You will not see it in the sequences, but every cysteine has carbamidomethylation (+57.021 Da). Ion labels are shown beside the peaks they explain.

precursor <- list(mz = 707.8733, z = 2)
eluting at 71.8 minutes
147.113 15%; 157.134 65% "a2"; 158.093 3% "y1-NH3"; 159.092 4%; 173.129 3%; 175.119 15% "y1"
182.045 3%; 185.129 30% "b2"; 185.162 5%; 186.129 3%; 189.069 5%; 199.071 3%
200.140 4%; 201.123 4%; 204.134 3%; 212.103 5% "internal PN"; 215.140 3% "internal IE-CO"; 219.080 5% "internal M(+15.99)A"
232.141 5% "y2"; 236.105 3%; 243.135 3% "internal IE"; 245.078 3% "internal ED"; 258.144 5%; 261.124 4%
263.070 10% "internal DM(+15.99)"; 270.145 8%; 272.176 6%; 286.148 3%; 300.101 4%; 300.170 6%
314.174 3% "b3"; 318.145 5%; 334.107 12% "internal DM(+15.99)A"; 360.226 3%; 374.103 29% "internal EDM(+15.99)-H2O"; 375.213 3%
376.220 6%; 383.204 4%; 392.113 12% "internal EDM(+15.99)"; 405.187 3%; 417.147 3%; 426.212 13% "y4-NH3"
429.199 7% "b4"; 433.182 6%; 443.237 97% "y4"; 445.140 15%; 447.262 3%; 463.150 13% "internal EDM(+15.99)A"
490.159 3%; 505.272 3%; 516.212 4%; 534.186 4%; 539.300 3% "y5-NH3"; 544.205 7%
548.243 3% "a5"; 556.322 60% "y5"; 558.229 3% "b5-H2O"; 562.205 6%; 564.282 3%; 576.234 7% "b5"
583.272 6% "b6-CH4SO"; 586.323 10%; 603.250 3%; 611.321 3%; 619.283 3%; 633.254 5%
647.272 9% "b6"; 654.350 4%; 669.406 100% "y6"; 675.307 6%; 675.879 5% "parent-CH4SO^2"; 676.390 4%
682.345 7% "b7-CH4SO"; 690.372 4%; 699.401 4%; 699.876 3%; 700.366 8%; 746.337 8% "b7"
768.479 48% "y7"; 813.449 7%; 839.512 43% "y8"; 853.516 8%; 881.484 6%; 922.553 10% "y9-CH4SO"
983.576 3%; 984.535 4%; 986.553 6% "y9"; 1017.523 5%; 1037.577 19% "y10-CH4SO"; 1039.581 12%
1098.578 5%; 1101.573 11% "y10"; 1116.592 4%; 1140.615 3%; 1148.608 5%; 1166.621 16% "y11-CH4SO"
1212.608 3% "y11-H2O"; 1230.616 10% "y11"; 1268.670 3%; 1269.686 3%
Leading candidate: AIEDM(+15.99)AVILPNGR (confidence 99%)
Mods: oxidation on M5; Molecular formula: C60H103N17O20S; Backbone bonds with an ion: 10 of 12; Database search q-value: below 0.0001; From protein: tyrosinase (A0A8R2R5Q3); Residues: 321-333; Taxon: Bombyx mori; Order not shown by the fragments: A1-I2, P10-N11

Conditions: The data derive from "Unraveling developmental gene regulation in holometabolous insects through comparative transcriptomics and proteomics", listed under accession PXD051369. The sample was taken from Bombyx mori. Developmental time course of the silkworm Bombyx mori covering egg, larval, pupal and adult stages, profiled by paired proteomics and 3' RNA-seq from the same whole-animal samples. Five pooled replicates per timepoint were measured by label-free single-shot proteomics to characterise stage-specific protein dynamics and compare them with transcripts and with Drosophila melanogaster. Sample details: material: whole animal; time: pupa, day 3 post-pupation; stage: pupa. Enzyme used for proteolysis: trypsin. MS/MS on Orbitrap Exploris 480, fragmentation by HCD.